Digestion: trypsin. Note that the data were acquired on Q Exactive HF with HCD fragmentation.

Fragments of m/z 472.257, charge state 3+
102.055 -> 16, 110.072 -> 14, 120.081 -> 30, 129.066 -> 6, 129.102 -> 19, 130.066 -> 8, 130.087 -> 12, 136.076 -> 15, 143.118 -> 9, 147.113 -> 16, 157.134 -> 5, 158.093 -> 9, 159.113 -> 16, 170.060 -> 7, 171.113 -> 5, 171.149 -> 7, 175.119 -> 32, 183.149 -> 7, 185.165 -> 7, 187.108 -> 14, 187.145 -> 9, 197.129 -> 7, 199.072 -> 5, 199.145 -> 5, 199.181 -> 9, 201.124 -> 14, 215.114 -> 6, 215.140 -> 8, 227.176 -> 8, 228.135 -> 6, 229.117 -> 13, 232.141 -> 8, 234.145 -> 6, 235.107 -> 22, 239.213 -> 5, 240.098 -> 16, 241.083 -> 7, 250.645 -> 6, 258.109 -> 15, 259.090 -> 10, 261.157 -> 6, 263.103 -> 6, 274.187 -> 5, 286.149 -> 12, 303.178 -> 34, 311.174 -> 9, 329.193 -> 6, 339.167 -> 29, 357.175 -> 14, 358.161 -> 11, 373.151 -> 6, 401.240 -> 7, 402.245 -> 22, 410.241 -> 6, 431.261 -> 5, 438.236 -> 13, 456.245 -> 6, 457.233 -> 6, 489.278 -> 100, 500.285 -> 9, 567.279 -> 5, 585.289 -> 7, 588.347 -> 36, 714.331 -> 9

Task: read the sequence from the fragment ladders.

The 3+ precursor ion, m/z 472.257, has neutral mass 1413.749 Da.

Starting from water plus a proton (19.018), the y series reads from the C-terminus:
y1 175.119: +156.101 = R
y2 232.141: +57.022 = G
y3 303.178: +71.037 = A
y4 402.245: +99.067 = V
y5 489.278: +87.033 = S
y6 588.347: +99.069 = V
Interval from the last y ion to the full peptide (MH+): 826.41 = an unread stretch

From a start of one proton (1.007), the b ions read from the N-terminal end:
b2 258.109: +257.102 = perhaps A + W, or C(+57.02) + P, or E + Q (order unknown)
b3 357.175: +99.066 = V
b4 456.245: +99.070 = V
b5 585.289: +129.044 = E
b6 714.331: +129.042 = E

b 714.331 plus y 588.347 differs from the neutral mass plus two protons by 113.09 = L/I

The steps fix <257.102>VVEELVSVAGR, where a mass stands for residues that they leave open. Mass does not tell L from I, so L stands for either.

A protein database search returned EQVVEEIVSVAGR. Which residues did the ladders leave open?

The gap of 257.102 is EQ, calculated 257.101.
Total: 1413.746 Da calculated, 1413.749 Da from the precursor.

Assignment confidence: 0.99
Fragment ions: 175.119 is y1 +R; 232.141 is y2 +G; 303.178 is y3 +A; 402.245 is y4 +V; 489.278 is y5 +S; 588.347 is y6 +V; 258.109 is b2 +EQ; 357.175 is b3 +V; 456.245 is b4 +V; 585.289 is b5 +E; 714.331 is b6 +E; 158.093 is y1-NH3; 215.114 is y2-NH3; 286.149 is y3-NH3; 240.098 is b2-H2O; 241.083 is b2-NH3; 339.167 is b3-H2O; 438.236 is b4-H2O; 567.279 is b5-H2O; 102.055 is a1; 129.066 is internal-AG; 143.118 is internal-VA-CO; 159.113 is internal-VS-CO; 171.113 is internal-VA; 171.149 is internal-VV-CO; 187.108 is internal-VS; 199.145 is internal-VV; 201.124 is internal-VE-CO; 228.135 is internal-QV; 229.117 is internal-VE; 259.090 is internal-EE; 358.161 is internal-VEE; 457.233 is internal-VVEE